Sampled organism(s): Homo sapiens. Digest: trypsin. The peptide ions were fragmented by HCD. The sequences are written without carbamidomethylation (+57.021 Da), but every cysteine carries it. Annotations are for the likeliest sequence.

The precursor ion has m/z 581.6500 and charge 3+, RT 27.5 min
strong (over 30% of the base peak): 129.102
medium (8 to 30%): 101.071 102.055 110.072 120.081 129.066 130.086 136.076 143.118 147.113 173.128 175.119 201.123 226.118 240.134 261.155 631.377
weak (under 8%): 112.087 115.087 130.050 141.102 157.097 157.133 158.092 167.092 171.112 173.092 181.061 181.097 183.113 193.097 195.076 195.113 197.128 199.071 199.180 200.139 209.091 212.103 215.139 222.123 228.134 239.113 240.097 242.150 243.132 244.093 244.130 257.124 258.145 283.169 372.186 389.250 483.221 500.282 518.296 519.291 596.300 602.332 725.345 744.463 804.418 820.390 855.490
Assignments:
  147.11 y1+
  261.16 y2+
  389.25 y3+
  518.30 y4+
  631.38 y5+
  744.46 y6+
  258.15 b2+
  129.10 y1-H2O+
  130.09 y1-NH3+
  244.13 y2-NH3+
  500.28 y4-H2O+
  855.49 y7-NH3+
  240.13 b2-H2O+
  483.22 b4-H2O+
  596.30 b5-H2O+
  725.35 b6-H2O+
  102.06 a1+
  372.19 internal KQD
  101.07 immonium Q
Peptide matches:
#1 EKQDLEQQLLEKNK [99%]
Modified residues: none
Chemical formula: C74H127N21O27
Calculated mass: 1741.9210 Da
Bonds covered: 7 of 13
Source protein: Golgin subfamily A member 1 (GOLGA1, Q92805)
Position in protein: 622-635
Organism: Homo sapiens
Precursor neutral mass: 1741.928 Da
Stretches of unproven order: E1-K2, Q3-Q8